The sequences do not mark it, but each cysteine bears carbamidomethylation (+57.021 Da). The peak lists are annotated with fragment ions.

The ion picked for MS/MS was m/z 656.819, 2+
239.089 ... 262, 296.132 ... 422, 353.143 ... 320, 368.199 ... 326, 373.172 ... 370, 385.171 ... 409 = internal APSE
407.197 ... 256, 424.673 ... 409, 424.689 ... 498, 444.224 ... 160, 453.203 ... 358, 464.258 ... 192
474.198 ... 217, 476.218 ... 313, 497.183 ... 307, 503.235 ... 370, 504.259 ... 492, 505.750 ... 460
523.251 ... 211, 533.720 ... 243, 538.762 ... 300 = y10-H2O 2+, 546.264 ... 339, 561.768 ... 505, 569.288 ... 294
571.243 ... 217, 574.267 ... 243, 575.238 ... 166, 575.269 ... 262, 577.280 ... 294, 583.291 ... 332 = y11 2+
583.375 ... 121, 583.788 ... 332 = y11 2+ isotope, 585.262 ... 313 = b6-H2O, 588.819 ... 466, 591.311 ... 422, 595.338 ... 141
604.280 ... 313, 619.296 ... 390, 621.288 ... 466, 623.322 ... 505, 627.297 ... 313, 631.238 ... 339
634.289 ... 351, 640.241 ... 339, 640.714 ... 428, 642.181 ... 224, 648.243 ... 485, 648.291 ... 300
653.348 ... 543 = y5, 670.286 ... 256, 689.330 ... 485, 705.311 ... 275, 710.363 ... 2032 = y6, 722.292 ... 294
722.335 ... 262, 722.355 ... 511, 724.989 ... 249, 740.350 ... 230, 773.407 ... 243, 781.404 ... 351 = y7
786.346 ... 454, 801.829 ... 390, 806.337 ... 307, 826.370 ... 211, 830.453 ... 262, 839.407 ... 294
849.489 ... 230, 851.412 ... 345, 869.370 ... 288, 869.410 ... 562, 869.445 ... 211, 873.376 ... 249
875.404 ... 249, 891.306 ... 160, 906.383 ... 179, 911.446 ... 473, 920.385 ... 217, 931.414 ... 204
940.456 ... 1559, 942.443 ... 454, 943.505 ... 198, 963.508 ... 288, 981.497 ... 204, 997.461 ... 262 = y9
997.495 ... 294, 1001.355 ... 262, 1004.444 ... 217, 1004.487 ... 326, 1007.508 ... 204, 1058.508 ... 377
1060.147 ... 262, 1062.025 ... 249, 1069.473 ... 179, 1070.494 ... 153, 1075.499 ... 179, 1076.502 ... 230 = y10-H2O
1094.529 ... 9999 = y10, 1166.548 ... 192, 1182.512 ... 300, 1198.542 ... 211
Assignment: FAPSEAGFTMVR 98%
Modified residues: none; Elemental formula: C59H89N15O17S; Calculated monoisotopic mass: 1311.6282 Da; Matched intensity: 35%; Precursor neutral mass: 1311.623 Da

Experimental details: Source organism: Caulobacter vibrioides NA1000. Recorded for this sample: strain: NA1000; medium: PYE. Digested with trypsin. Data were collected on timsTOF Pro.